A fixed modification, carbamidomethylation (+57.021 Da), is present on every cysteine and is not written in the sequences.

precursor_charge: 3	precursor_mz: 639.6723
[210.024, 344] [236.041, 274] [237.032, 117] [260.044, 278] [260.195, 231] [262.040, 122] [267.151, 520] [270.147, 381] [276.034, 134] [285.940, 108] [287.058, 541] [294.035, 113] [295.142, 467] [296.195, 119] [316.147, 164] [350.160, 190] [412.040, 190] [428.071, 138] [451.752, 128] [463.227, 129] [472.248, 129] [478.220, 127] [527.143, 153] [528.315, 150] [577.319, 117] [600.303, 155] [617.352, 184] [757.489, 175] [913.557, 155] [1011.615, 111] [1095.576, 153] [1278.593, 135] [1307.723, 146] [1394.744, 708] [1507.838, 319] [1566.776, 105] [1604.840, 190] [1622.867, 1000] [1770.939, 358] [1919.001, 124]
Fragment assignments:
260.195: y_2
267.151: a_2
295.142: b_2
316.147: int(DIS)
617.352: y_5
1095.576: y_9
1307.723: y_11
1394.744: y_12
1507.838: y_13
1604.840: y_14-H2O
1622.867: y_14
Match: FFDISLVDSYLNKDLK
Certainty: 90%
Mods: none | Chemical formula: C90H137N19O27 | Theoretical neutral mass: 1915.9931 Da | Precursor error: +1.0 ppm | Matched intensity: 44% | Bond coverage: 7 of 15 | Protein match: Small ribosomal subunit protein mS26 (PET123, P17558) | Position in protein: 274-289 | Organism: Saccharomyces cerevisiae

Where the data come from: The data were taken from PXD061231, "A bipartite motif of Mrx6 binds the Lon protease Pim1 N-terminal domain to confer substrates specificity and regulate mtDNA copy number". Sample origin: Saccharomyces cerevisiae. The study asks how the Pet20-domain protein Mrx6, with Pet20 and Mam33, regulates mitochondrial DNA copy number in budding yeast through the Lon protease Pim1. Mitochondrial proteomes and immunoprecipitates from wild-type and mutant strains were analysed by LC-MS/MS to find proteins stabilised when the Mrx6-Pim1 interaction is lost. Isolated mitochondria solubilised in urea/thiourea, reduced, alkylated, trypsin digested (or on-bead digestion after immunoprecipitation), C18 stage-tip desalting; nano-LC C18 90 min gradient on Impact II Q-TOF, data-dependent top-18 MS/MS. Sample conditions: material: mitochondria. The protease here was trypsin. Data were collected on impact II. Fragments with a clear isotope pattern were recalculated as singly charged ions.